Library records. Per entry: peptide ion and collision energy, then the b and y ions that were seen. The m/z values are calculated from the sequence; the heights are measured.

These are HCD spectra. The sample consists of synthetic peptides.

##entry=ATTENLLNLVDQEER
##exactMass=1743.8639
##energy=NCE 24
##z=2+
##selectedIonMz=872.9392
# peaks
173.092/0.040 b2
175.119/0.100 y1
274.140/0.020 b3
304.162/0.130 y2
403.182/0.070 b4
433.204/0.160 y3
517.225/0.120 b5
561.263/0.210 y4
630.309/0.340 b6
671.852/0.020 y11++
676.290/0.790 y5
736.373/0.030 y12++
743.393/0.160 b7
775.358/0.650 y6
786.897/0.080 y13++
837.421/0.010 y14++
857.436/0.070 b8
888.442/0.400 y7
970.520/0.160 b9
1002.485/1.000 y8
1069.589/0.080 b10
1115.569/0.790 y9
1184.616/0.020 b11
1228.653/0.190 y10
1312.674/0.010 b12
1342.696/0.200 y11
1441.717/0.010 b13
1471.739/0.040 y12
1572.786/0.020 y13

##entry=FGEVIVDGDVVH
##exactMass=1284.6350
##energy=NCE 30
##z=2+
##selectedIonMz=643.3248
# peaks
156.077/0.360 y1
205.097/0.420 b2
255.145/0.260 y2
334.140/1.000 b3
354.214/0.060 y3
433.208/0.430 b4
469.241/0.030 y4
526.262/0.230 y5
546.292/0.120 b5
641.289/0.400 y6
645.361/0.030 b6
740.357/0.730 y7
853.441/0.700 y8
952.510/0.200 y9
1138.574/0.080 y11

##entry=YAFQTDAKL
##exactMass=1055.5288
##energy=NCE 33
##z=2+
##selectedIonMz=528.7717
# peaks
132.102/0.090 y1
235.108/1.000 b2
260.197/0.380 y2
331.234/0.460 y3
338.187/0.020 y6++
382.176/0.090 b3
411.721/0.090 y7++
446.261/0.180 y4
510.235/0.040 b4
547.309/0.720 y5
611.282/0.010 b5
675.367/0.350 y6
726.309/0.020 b6
822.436/0.870 y7
893.473/0.500 y8